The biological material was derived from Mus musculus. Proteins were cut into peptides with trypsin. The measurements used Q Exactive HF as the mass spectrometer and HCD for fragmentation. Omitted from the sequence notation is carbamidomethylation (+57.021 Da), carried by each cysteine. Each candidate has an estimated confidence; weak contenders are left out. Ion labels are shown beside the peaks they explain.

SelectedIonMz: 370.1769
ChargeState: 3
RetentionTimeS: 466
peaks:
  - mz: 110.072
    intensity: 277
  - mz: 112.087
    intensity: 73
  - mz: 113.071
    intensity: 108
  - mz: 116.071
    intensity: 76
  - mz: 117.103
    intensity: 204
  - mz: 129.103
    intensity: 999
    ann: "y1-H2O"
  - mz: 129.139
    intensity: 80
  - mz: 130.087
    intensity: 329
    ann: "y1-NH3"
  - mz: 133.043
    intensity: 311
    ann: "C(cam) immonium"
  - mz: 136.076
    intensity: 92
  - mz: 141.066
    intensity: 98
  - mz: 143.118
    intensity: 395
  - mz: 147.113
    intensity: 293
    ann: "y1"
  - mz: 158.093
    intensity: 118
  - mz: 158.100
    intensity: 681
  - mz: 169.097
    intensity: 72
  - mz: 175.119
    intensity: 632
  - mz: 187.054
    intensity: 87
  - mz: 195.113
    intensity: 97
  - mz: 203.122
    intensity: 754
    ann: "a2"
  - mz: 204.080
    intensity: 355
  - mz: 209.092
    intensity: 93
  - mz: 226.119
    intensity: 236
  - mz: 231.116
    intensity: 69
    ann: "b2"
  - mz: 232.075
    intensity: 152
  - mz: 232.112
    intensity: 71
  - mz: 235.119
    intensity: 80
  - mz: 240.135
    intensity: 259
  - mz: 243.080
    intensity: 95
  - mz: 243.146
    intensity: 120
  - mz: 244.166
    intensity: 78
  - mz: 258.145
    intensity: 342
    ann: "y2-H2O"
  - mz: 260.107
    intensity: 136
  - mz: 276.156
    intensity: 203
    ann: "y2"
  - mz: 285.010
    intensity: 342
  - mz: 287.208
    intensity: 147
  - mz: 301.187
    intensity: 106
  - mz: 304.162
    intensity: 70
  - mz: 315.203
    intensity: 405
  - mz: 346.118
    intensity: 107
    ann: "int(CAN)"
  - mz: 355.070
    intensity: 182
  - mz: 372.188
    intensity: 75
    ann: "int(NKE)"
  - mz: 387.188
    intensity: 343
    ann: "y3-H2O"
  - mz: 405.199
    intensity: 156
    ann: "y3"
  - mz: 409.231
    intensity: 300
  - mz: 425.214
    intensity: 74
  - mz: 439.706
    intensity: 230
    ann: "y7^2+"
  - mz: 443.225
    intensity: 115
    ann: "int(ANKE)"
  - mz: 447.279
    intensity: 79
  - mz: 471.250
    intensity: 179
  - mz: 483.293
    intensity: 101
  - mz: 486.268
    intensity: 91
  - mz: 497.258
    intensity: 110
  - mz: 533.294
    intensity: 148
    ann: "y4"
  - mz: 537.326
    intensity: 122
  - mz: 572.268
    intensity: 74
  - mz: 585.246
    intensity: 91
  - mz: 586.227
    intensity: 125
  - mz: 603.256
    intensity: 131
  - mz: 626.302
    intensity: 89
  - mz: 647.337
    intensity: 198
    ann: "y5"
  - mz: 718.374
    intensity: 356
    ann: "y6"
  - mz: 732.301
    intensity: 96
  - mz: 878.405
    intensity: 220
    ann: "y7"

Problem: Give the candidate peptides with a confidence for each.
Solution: MVCANKEEK (confidence 99%)